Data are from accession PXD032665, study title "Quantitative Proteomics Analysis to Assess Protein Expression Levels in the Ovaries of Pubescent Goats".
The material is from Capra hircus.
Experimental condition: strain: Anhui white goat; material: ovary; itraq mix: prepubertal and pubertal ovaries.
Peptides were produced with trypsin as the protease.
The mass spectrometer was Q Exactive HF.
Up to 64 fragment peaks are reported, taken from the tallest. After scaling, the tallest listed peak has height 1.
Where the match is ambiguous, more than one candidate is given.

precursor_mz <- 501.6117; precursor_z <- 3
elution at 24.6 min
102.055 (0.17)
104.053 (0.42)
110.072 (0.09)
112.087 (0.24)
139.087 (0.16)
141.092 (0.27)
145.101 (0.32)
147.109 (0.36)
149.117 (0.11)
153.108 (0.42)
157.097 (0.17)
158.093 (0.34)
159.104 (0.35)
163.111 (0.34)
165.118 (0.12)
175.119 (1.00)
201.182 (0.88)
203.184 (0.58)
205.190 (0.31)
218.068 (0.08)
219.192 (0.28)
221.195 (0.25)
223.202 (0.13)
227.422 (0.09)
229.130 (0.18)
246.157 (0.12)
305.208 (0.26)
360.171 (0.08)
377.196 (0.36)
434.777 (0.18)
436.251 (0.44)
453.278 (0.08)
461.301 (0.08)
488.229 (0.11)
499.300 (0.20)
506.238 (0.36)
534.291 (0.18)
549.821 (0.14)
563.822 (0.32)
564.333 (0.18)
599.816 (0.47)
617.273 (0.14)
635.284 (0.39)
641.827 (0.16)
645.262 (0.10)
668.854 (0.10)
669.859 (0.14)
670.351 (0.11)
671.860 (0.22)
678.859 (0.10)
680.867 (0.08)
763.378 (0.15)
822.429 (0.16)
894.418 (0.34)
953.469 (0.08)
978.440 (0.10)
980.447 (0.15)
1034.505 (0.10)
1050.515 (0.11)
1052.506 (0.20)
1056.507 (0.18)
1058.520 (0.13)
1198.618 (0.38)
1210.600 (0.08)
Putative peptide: [+304.2054]-MK[+304.2054]EEMAR (very strong)
Modifications: an iTRAQ 8-plex tag on the N-terminus and an iTRAQ 8-plex tag on K2
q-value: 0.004
Protein match: Vimentin (VIM, A0A8C2RW95)
Residues the ladder does not order: none
Annotated peaks: 175.119 is y1, 246.157 is y2, 377.196 is y3, 506.238 is y4, 635.284 is y5, 534.291 is y6++, 436.251 is b1, 434.777 is b2++, 499.300 is b3++, 563.822 is b4++, 158.093 is y1-NH3, 229.130 is y2-NH3, 360.171 is y3-NH3, 488.229 is y4-H2O, 617.273 is y5-H2O, 822.429 is int(K[+304.2054]EEM), 102.055 is immonium E, 104.053 is immonium M, 112.087 is immonium R-NH3